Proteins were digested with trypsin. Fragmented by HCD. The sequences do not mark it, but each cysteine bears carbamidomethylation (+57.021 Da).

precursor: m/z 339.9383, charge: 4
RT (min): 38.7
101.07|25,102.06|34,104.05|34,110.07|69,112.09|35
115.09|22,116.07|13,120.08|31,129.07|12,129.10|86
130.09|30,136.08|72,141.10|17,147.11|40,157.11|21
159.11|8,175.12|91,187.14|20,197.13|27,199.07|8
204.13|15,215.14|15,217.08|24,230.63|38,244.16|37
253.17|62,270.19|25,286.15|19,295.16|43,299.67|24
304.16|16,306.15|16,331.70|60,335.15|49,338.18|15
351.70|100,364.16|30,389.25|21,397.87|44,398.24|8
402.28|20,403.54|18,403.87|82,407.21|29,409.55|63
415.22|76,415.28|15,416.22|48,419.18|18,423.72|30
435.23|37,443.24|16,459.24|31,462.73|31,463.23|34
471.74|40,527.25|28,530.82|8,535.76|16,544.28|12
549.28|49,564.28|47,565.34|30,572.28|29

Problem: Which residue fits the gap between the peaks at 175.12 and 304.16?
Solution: The two peaks differ by 129.04; this matches glutamate (E), residue mass 129.04.

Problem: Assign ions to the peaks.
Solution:
175.12	y1 +R
304.16	y2 +E
230.63	y3^2 +R
295.16	y4^2 +E
351.70	y5^2 +I
416.22	y6^2 +E
544.28	y8^2 +QQ
415.22	y9^3 +R
270.19	b2 +LR
157.11	y1-18
286.15	y2-18
443.24	y3-17
572.28	y4-17
407.21	y6-18^2
471.74	y7-17^2
535.76	y8-17^2
253.17	b2-17
101.07	immonium Q
102.06	immonium E
112.09	immonium R-17

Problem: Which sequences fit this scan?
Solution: LRQQEIERER (very strong, 99%)